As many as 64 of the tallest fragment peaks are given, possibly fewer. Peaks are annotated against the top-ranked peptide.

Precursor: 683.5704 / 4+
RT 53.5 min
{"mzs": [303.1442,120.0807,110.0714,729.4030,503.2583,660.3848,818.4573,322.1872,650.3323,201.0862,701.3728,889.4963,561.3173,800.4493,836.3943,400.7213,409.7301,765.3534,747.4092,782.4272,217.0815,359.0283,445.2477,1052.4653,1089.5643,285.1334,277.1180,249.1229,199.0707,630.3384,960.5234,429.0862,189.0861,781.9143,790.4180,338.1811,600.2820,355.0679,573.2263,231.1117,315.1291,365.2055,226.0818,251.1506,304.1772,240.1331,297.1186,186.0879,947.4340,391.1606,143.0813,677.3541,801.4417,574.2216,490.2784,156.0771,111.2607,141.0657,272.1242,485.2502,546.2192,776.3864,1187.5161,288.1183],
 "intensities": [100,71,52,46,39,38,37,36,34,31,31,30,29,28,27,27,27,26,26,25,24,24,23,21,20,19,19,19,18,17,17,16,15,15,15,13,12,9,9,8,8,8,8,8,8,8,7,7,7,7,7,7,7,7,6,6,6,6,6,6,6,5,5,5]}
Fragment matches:
303.1442 → y2
120.0807 → F immonium
110.0714 → H immonium
729.4030 → b8-H2O
503.2583 → y4
660.3848 → b7
818.4573 → b9
322.1872 → b3
650.3323 → y5
201.0862 → internal AE
889.4963 → b10
561.3173 → b6
800.4493 → b9-H2O
836.3943 → y7
400.7213 → b9-H2O^2
409.7301 → b9^2
765.3534 → y6
747.4092 → b8
217.0815 → internal ES
445.2477 → b10^2
1052.4653 → y9
1089.5643 → b12
285.1334 → y2-H2O
277.1180 → internal EF
249.1229 → internal EF-CO
199.0707 → internal ES-H2O
960.5234 → b11
189.0861 → internal ES-CO
338.1811 → internal SIH
315.1291 → internal ENA
365.2055 → b8-H2O^2
251.1506 → internal LH
304.1772 → b3-H2O
240.1331 → internal PAA
297.1186 → internal ENA-H2O
186.0879 → internal NA
947.4340 → y8-H2O
391.1606 → internal FEN
143.0813 → internal AA
490.2784 → b5
272.1242 → internal AAE
485.2502 → y4-H2O
288.1183 → internal AES
Likeliest peptide: ALHPAAVSAAAEFENAESEADFSIHF (prob. 99%)
Modifications: none; Elemental formula: C122H175N31O41; Precursor mass error: -1.3 ppm; Share of listed intensity explained: 81%; Backbone bonds with an ion: 15 of 25; Precursor neutral mass: 2730.252 Da; Residues the ladder does not order: A1-H3, P4-A5, F13-E17, S18-E19, S23-I24, H25-F26

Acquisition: The specimen is from Homo sapiens. Tandem mass spectra were obtained by HCD.